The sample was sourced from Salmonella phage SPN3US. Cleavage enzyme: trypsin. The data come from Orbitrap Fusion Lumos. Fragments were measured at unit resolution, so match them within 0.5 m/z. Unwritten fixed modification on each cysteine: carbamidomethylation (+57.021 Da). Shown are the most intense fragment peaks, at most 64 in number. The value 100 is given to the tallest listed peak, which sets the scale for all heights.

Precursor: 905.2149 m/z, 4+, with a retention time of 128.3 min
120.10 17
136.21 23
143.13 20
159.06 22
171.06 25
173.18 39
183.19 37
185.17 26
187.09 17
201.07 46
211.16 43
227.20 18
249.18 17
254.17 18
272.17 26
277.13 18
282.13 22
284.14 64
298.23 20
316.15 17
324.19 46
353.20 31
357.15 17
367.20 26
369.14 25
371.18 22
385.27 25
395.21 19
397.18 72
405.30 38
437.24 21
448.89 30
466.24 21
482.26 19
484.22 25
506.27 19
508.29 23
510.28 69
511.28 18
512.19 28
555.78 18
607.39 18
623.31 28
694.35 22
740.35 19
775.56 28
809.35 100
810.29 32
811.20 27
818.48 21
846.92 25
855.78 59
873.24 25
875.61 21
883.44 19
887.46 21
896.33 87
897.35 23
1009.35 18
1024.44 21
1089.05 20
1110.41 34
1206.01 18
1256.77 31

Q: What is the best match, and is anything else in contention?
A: DAPLLIAVTVLTSM(ox)ETSDLHDLGVTLSPAEHAER
How sure: secure

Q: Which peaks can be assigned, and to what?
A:
| m/z | ion |
|---|---|
| 159.06 | a2 |
| 187.09 | b2 |
| 284.14 | b3 |
| 357.15 | y3-H2O or y6²⁺ |
| 369.14 | a4 |
| 397.18 | b4 |
| 405.30 | y7²⁺ |
| 448.89 | y8²⁺ |
| 482.26 | a5 |
| 510.28 | b5 |
| 511.28 | b5+i |
| 512.19 | y4 |
| 555.78 | y10²⁺ |
| 623.31 | b6 |
| 694.35 | b7 |
| 775.56 | y21³⁺ or b8-H2O |
| 809.35 | y7 |
| 810.29 | y7+i |
| 896.33 | y8 |
| 897.35 | y8+i |
| 1009.35 | y9 |
| 1024.44 | y19²⁺ |
| 1089.05 | y20²⁺ |
| 1110.41 | y10 |
| 1206.01 | y22²⁺ |
| 1256.77 | y23²⁺ |

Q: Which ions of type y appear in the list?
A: y4, y7, y8, y9, y10, y19, y20, y22 and y23.

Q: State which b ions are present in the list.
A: b2, b3, b4, b5, b6 and b7.